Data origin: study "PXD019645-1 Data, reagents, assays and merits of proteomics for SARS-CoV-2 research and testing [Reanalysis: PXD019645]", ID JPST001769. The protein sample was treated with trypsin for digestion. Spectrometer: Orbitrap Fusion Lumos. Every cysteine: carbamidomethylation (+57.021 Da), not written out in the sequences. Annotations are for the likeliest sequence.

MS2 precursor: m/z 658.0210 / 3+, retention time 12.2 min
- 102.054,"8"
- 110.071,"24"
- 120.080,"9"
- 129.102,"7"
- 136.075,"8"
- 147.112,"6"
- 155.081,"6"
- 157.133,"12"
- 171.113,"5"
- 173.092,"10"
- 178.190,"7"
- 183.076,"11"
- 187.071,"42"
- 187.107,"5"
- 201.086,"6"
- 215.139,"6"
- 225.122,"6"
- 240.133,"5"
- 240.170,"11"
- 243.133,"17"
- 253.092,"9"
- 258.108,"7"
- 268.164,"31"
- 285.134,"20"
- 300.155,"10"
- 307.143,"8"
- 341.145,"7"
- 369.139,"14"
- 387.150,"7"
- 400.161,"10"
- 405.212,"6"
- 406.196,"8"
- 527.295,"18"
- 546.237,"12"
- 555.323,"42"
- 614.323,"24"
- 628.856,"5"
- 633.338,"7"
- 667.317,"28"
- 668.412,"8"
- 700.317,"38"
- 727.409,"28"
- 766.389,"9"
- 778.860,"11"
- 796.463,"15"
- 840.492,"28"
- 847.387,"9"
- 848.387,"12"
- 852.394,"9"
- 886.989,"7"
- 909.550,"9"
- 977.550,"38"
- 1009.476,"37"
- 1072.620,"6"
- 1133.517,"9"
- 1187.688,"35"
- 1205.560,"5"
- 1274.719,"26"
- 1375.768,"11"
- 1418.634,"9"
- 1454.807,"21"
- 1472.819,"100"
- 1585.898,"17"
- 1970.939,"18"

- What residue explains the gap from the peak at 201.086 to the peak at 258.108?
  The distance between the peaks is 57.022, which fits the residue mass of glycine (G), 57.021.

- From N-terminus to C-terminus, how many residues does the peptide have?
  19 residues long.

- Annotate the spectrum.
  * 527.295 = y5
* 614.323 = y6 +S
* 727.409 = y7 +L
* 840.492 = y8 +L
* 977.550 = y9 +H
* 1187.688 = y11 +PL
* 1274.719 = y12 +S
* 1375.768 = y13 +T
* 1472.819 = y14 +P
* 1585.898 = y15 +L
* 201.086 = b2 +EA
* 258.108 = b3 +G
* 387.150 = b4 +E
* 1072.620 = y10-H2O
* 628.856 = y12-H2O++
* 1454.807 = y14-H2O
* 183.076 = b2-H2O
* 369.139 = b4-H2O
* 102.054 = a1
* 173.092 = a2
* 155.081 = int PG
* 187.071 = int GE
* 215.139 = int EL-CO
* 225.122 = int EL-H2O
* 243.133 = int EL
* 300.155 = int GEL
* 633.338 = int PTSPLH
* 110.071 = imm H

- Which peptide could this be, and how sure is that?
  EAGELPTSPLHLLSPGTPR
Estimated confidence: near certain, 99%

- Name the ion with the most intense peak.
  Identity of m/z 1472.819: y14 - the last 14 residues (PTSPLHLLSPGTPR), charge 1+.

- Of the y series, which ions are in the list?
  y5, y6, y7, y8, y9, y11, y12, y13, y14 and y15.

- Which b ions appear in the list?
  b2, b3 and b4.

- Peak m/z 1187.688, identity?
  The m/z 1187.688 peak is y11, meaning the last 11 residues (PLHLLSPGTPR), charge 1+.